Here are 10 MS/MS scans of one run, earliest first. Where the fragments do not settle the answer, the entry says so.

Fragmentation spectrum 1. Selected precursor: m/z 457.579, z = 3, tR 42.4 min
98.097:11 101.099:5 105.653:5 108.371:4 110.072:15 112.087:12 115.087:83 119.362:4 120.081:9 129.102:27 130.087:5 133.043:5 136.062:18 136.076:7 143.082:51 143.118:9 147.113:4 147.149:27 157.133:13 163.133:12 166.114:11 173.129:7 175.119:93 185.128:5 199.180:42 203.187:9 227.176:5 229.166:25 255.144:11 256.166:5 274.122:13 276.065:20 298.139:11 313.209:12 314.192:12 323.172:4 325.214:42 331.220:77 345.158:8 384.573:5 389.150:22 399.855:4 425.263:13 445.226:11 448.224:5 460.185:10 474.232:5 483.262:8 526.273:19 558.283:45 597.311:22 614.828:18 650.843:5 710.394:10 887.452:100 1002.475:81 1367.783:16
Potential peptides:
1) AALIDC(+57.02)LAPDRR	probable
PTMs: carbamidomethylation on C6
Formula: C57H99N19O18S
Annotated peaks: Imm-R-NH3 (112.09), a_2 (115.09), Imm-C(cam) (133.04), b_2 (143.08), int AL-CO (157.13), y_2^2+ (166.11), y_1 (175.12), int AL (185.13), int LI-CO (199.18), int LI (227.18), b_3 (256.17), int C(+57.02)L (274.12), int DC(+57.02) (276.07), y_2-H2O (313.21), y_2-NH3 (314.19), y_2 (331.22), int C(+57.02)LA (345.16), int IDC(+57.02) (389.15), int DC(+57.02)LA (460.19), y_4-NH3 (526.27), y_9^2+ (558.28), y_5-NH3 (597.31), y_10^2+ (614.83), y_6-NH3 (710.39), y_7 (887.45), y_8 (1002.48)

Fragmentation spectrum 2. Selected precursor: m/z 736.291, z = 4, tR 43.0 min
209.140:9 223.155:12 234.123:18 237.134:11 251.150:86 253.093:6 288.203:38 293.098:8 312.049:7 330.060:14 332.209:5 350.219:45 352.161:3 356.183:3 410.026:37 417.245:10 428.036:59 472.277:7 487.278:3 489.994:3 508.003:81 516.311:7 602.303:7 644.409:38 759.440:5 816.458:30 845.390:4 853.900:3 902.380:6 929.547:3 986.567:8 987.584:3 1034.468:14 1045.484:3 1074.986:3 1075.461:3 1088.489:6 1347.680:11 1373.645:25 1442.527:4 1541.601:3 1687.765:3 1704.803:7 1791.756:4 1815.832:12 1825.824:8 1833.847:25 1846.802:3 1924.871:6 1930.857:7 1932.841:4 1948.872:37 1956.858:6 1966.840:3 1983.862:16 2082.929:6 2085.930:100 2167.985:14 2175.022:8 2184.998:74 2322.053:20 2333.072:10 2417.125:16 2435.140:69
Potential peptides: no peptide assigned

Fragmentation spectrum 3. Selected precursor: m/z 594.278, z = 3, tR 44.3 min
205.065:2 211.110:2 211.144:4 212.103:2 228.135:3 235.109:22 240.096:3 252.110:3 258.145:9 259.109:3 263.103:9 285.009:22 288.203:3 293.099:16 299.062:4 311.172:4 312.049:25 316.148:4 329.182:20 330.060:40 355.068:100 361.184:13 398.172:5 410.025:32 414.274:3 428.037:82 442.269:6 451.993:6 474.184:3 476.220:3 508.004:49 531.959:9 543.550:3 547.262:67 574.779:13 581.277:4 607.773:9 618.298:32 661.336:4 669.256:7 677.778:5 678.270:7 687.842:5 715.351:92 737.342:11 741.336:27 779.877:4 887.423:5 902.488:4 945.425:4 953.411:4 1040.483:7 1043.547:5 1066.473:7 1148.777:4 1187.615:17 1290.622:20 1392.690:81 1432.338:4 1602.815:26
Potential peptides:
1) DFLNHNPNNPAWADR	probable
PTMs: none
Formula: C78H109N25O24
Annotated peaks: a_2 (235.11), b_2 (263.10), y_3 (361.18), y_4 (547.26), y_5 (618.30), y_6 (715.35), b_13-H2O^2+ (737.34), b_6 (741.34), y_9 (1040.48), b_9 (1066.47)

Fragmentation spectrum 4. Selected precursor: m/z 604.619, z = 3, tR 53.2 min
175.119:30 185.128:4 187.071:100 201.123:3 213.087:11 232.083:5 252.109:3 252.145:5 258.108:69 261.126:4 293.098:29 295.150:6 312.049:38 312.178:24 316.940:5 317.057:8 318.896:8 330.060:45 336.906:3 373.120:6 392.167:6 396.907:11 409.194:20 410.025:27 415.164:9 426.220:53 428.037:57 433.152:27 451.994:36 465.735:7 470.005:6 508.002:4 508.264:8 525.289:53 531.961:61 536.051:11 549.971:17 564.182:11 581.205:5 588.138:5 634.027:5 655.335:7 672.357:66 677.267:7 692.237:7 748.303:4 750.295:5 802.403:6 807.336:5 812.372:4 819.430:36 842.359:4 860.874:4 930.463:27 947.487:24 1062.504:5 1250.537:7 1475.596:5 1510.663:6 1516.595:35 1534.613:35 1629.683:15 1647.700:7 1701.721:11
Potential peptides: none found

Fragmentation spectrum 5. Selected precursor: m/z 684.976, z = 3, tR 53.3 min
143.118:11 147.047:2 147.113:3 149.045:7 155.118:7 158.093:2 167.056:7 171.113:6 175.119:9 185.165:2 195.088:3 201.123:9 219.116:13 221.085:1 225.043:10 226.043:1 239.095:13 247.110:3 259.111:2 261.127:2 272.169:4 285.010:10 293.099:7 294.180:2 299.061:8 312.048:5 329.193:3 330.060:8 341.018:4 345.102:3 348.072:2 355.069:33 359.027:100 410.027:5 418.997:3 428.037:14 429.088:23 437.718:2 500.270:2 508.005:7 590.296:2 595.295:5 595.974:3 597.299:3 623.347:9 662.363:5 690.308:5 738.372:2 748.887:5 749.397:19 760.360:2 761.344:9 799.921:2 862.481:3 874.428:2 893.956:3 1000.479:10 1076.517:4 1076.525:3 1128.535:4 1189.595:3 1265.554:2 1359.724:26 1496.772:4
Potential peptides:
1) M(+15.99)VGYSFSHQFDDTFTVR	favoured
Annotated peaks: y_1-NH3 (158.09), y_1 (175.12), a_2 (219.12), b_2 (247.11), y_5 (623.35), y_6 (738.37), y_8 (1000.48), y_9 (1128.54)

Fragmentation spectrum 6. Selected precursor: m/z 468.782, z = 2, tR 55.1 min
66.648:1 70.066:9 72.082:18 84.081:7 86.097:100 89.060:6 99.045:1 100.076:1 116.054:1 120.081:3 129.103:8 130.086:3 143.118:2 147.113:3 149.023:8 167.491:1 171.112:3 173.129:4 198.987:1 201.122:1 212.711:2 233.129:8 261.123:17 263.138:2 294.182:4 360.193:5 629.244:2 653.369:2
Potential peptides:
1) LGIPYVFK	uncertain
Annotated peaks: Imm-P (70.07), Imm-V (72.08), Imm-K-NH3 (84.08), Imm-L/I (86.10), Imm-F (120.08), y_1-H2O (129.10), y_1-NH3 (130.09), a_2 (143.12), y_1 (147.11), b_2 (171.11), int PY-CO (233.13), int PY (261.12), int YV (263.14), y_2 (294.18), int PYV (360.19), y_5 (653.37)

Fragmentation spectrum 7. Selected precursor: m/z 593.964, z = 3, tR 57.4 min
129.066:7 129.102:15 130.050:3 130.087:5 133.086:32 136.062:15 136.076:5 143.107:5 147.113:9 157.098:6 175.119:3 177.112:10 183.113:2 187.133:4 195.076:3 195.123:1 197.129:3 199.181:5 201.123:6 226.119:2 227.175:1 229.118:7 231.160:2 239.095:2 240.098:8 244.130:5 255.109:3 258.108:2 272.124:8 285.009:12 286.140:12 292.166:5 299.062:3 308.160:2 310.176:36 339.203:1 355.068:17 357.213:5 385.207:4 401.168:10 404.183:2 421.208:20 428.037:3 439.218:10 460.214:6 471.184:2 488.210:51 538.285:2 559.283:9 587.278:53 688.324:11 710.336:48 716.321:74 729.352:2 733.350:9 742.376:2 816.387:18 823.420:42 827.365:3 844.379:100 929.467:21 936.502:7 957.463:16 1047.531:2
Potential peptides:
1) DRSEVEQILDGVEYK	secure
PTMs: none
Formula: C76H122N20O29
Annotated peaks: y_1-H2O (129.10), y_1-NH3 (130.09), Imm-Y (136.08), y_1 (147.11), int GV (157.10), int IL-CO (199.18), int EV-CO (201.12), int IL (227.18), int EV (229.12), int EQ-H2O (240.10), b_2-NH3 (255.11), int EQ (258.11), int DGV (272.12), int LDG (286.14), y_2-H2O (292.17), y_2 (310.18), int LDGV (385.21), int DGVE (401.17), y_3-H2O (421.21), y_3 (439.22), a_4 (460.21), b_4-NH3 (471.18), b_4 (488.21), y_4 (538.29), a_5 (559.28), b_5 (587.28), a_6 (688.32), y_6 (710.34), b_6 (716.32), a_7 (816.39), y_7 (823.42), b_7 (844.38), a_8 (929.47), y_8 (936.50), b_8 (957.46), y_9-NH3 (1047.53)

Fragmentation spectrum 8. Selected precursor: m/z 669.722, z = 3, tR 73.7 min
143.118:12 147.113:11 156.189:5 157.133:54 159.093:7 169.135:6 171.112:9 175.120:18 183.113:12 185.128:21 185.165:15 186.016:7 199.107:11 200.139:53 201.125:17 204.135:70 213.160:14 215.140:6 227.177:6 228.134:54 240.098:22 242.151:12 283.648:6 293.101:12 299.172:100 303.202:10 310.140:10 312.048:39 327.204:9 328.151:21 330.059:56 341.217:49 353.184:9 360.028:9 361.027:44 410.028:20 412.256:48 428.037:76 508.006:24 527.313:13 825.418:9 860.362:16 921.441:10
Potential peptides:
1) AINLLPTEIEQLQQLVGK	probable
PTMs: none
Formula: C90H155N23O28
Annotated peaks: y_1 (147.11), a_2 (157.13), b_2 (185.13), y_2 (204.14), b_3 (299.17), y_3 (303.20), int PTE-H2O (310.14), int PTE (328.15), int INL (341.22), b_4 (412.26)

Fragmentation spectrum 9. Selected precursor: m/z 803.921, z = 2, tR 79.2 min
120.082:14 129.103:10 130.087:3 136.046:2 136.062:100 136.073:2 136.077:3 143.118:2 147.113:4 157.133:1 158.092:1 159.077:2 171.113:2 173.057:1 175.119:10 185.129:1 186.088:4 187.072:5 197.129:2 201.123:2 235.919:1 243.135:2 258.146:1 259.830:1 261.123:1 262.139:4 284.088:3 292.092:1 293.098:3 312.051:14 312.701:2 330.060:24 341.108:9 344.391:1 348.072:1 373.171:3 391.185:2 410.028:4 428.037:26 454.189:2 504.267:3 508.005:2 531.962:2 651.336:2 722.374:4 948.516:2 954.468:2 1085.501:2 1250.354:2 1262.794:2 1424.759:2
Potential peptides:
1) QGDGLSTIIAFLEDK	secure
PTMs: none
Formula: C71H115N17O25
Annotated peaks: Imm-F (120.08), y_1-H2O (129.10), y_1-NH3 (130.09), y_1 (147.11), a_2 (158.09), b_2 (186.09), y_2 (262.14), b_3-NH3 (284.09), b_4-NH3 (341.11), y_3-H2O (373.17), y_3 (391.19), b_5-NH3 (454.19), y_4 (504.27), y_5 (651.34), y_6 (722.37)

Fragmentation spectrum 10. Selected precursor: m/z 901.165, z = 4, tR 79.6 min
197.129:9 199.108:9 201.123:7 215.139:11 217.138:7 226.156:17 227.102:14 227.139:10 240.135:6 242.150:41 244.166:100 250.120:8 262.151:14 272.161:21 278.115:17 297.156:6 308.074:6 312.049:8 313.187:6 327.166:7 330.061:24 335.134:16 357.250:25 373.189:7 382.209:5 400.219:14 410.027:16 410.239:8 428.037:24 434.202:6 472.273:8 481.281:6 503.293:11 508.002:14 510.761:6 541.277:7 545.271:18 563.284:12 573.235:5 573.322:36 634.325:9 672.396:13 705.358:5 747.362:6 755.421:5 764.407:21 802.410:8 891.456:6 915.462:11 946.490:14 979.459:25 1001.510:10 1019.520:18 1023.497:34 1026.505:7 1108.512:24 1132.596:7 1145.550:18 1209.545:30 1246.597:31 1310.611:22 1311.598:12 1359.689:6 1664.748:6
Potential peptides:
1) NYGVVYDVTSWTDVLPEFGGDTYGSDNFLQSR	uncertain
Annotated peaks: a_2 (250.12), y_2 (262.15), b_2 (278.12), b_3 (335.13), y_3-NH3 (373.19), b_4 (434.20), y_4 (503.29), y_6 (764.41), y_9 (1023.50)

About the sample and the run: Runs appear to be phosphoproteomic analyses (HAMMOC phosphopeptide enrichment) of Klebsiella pneumoniae and a magA-related sample. Proteins were digested with trypsin.